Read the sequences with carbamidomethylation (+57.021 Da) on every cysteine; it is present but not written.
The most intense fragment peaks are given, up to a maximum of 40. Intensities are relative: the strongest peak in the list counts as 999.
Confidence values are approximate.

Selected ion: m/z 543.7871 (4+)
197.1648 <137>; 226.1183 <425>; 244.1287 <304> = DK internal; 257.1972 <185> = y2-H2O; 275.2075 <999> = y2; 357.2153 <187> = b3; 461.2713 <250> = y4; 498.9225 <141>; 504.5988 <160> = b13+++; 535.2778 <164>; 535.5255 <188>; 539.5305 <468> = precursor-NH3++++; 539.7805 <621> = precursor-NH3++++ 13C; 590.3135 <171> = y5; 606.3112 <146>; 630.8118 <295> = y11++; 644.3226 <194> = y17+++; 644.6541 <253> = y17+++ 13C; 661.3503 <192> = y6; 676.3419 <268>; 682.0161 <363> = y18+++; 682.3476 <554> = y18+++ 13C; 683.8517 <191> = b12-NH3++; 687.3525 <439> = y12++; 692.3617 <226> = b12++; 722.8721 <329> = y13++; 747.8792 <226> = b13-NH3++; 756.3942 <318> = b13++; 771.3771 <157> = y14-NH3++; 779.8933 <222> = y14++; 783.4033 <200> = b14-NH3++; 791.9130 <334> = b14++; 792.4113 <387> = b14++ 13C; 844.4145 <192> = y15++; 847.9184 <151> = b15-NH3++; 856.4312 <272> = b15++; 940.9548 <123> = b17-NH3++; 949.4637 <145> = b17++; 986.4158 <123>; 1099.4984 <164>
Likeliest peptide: KLDKENALDRAEQAEADKK (tentative) / KLDKENAIDRAEQAEADKK (tentative)
These differ only by I and L, which have the same mass.

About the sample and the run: The sample under study is from Homo sapiens. Recorded for this sample: material: saphenous vein tissue; clinical group: normal saphenous vein; extract: 4 M guanidine hydrochloride extract. Frag. method: HCD.